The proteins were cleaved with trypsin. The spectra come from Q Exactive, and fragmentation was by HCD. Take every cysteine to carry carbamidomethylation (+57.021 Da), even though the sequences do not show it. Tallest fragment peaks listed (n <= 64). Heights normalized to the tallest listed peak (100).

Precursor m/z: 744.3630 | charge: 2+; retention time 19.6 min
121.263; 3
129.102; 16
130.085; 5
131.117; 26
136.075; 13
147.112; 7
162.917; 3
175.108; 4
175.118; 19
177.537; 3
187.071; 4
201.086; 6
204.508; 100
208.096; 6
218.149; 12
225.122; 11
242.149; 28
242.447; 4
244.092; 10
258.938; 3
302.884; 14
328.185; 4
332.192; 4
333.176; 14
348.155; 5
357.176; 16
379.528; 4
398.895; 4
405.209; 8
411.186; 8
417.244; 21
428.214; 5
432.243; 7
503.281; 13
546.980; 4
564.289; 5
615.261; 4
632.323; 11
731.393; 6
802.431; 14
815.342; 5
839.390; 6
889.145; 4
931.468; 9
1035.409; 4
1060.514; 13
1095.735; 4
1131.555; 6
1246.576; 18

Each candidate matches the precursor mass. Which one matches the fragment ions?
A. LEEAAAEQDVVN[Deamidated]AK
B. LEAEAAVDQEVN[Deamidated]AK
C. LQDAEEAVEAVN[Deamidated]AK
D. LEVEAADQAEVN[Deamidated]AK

The answer is C. The b and y ions that match come to 4 for A, 4 for B, 15 for C and 5 for D.

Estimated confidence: 0.98
Annotation:
- y1-H2O, 129.102
- y1-NH3, 130.085
- y1, 147.112
- int DA, 187.071
- int AE, 201.086
- y2, 218.149
- b2-NH3, 225.122
- b2, 242.149
- int QD, 244.092
- y3, 333.176
- b3, 357.176
- b4-NH3, 411.186
- b4, 428.214
- y4, 432.243
- y5, 503.281
- y6, 632.323
- y7, 731.393
- y8, 802.431
- y9, 931.468
- y10, 1060.514
- y11, 1131.555
- y12, 1246.576